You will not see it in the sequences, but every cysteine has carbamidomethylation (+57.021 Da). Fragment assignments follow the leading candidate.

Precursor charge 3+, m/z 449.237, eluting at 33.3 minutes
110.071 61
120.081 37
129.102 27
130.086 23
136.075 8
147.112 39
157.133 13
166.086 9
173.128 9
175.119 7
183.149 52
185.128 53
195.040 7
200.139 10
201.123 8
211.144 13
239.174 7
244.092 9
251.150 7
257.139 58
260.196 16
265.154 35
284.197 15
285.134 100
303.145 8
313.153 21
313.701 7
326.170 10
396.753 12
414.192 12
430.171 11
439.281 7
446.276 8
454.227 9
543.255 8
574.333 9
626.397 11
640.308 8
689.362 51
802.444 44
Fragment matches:
110.071 imm(H)
120.081 imm(F)
129.102 y1-18
130.086 y1-17
147.112 y1
260.196 y2
Peptide call: CFLHVSENVLK
How sure: weak
Precursor neutral mass: 1344.689 Da

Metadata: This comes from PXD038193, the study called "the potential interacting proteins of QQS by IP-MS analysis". organism=Arabidopsis thaliana. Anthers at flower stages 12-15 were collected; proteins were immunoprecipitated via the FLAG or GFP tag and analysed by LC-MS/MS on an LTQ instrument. The sample: material: anthers; time: flower stage 12-15; genotype: wild type; extract: anti-FLAG immunoprecipitation. Digest: trypsin. Recorded with HCD fragmentation (instrument: LTQ).